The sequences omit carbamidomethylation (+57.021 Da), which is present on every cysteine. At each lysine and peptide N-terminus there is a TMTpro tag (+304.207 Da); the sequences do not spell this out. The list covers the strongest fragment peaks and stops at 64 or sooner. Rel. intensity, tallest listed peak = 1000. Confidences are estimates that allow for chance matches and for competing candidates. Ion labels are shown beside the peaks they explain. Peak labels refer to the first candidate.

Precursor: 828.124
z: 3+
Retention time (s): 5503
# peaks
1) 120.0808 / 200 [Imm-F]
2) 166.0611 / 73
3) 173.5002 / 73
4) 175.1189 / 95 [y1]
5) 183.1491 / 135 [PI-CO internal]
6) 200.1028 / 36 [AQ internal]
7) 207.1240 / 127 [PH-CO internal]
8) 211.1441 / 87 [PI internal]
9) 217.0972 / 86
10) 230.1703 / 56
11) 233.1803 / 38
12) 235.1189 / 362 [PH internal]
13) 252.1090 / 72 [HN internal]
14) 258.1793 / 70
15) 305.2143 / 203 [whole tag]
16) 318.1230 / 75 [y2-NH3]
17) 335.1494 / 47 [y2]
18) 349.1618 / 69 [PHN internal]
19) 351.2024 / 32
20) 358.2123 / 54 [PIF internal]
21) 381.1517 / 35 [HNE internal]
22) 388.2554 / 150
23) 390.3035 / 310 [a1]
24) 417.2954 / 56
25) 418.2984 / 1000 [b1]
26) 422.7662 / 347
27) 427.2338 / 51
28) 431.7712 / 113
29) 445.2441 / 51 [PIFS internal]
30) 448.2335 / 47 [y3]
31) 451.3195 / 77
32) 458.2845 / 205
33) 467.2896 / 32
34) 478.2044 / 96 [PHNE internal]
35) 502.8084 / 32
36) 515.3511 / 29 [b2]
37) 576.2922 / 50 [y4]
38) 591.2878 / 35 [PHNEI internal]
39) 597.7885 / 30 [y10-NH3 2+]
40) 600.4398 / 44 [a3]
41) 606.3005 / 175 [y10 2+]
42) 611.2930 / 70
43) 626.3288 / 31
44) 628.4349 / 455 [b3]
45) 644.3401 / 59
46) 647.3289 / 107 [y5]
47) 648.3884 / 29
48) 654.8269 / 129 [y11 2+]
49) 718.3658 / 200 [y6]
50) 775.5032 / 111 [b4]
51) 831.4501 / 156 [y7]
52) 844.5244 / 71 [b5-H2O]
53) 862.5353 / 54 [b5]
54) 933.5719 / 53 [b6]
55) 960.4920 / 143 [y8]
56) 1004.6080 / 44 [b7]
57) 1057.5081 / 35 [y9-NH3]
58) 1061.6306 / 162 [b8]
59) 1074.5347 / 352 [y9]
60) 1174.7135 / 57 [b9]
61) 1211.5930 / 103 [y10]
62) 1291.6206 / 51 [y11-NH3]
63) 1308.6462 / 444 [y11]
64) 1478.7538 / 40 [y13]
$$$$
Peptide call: IPIFSAAGLPHNEIAAQICR
Match confidence: 99%
Modified residues: only the fixed ones
Chemical formula: C105[13C]7H181N29[15N]2O30S
Cleavages seen: 19 of 19
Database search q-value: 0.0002

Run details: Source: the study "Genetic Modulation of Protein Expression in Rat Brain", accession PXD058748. Organism: Rattus norvegicus. Experimental condition: material: whole brain. Peptides were generated by digestion with trypsin. Acquisition details: instrument Orbitrap Fusion, fragmentation HCD.